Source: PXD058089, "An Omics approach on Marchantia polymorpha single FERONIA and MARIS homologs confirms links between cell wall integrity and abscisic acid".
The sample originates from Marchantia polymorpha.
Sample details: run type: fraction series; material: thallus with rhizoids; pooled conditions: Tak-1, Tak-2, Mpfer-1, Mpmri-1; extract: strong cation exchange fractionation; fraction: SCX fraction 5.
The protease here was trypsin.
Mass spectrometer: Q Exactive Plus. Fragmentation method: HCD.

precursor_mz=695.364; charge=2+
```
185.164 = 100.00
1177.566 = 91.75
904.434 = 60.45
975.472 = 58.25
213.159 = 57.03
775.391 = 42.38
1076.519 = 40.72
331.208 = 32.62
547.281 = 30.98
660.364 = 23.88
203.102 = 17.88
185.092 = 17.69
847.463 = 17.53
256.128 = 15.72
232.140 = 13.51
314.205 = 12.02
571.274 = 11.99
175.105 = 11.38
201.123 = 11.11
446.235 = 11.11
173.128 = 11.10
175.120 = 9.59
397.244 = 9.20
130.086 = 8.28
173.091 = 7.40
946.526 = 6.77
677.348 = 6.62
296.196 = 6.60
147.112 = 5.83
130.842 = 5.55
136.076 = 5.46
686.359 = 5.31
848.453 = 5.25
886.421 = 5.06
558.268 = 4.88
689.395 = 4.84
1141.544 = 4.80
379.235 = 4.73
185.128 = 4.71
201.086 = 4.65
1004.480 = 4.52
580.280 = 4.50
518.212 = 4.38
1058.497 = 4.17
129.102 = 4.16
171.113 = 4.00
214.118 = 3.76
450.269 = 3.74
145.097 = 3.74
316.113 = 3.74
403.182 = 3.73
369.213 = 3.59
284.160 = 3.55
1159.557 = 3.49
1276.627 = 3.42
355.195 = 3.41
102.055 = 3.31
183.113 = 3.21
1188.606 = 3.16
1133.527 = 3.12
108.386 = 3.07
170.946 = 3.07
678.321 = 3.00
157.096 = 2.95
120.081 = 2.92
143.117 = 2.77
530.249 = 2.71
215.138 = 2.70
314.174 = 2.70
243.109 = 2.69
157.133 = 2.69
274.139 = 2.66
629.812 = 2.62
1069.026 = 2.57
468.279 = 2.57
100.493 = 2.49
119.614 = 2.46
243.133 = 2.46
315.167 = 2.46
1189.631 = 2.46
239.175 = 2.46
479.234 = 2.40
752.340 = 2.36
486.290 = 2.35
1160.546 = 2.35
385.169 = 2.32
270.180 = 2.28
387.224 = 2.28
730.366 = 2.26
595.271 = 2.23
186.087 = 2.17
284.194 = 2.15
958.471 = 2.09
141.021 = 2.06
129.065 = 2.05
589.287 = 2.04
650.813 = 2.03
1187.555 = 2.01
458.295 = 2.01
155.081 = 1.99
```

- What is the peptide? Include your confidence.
  LVTTAEDITDVGR
Conf.: high

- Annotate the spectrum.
  102.055 is Imm-E, 129.102 is internal-VG-CO, 145.097 is internal-TA-CO, 155.081 is internal-TA-H2O, 157.096 is internal-VG, 173.091 is internal-TA, 173.128 is internal-VT-CO, 175.105 is internal-TT-CO, 175.120 is y1, 183.113 is internal-VT-H2O, 185.092 is internal-TT-H2O, 185.164 is a2, 201.086 is internal-AE, 201.123 is internal-VT, 203.102 is internal-TT, 213.159 is b2, 215.138 is internal-IT, 232.140 is y2, 256.128 is internal-TTA-H2O, 274.139 is internal-TTA, 296.196 is b3-H2O, 314.205 is b3, 316.113 is internal-AED, 331.208 is y3, 397.244 is b4-H2O, 403.182 is internal-TTAE, 446.235 is y4, 458.295 is a5, 468.279 is b5-H2O, 479.234 is y9-H2O^2, 486.290 is b5, 547.281 is y5, 580.280 is y11-H2O^2, 589.287 is y11^2, 629.812 is y12-H2O^2, 660.364 is y6, 686.359 is precursor-H2O^2, 730.366 is b7, 775.391 is y7, 886.421 is y8-H2O, 904.434 is y8, 975.472 is y9, 1076.519 is y10, 1159.557 is y11-H2O, 1160.546 is y11-NH3, 1177.566 is y11, 1276.627 is y12

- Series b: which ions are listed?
  b2, b3, b5 and b7.

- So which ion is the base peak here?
  The ion a2 gives the peak at m/z 185.164; it corresponds to the first 2 residues (LV), charge 1+, minus CO.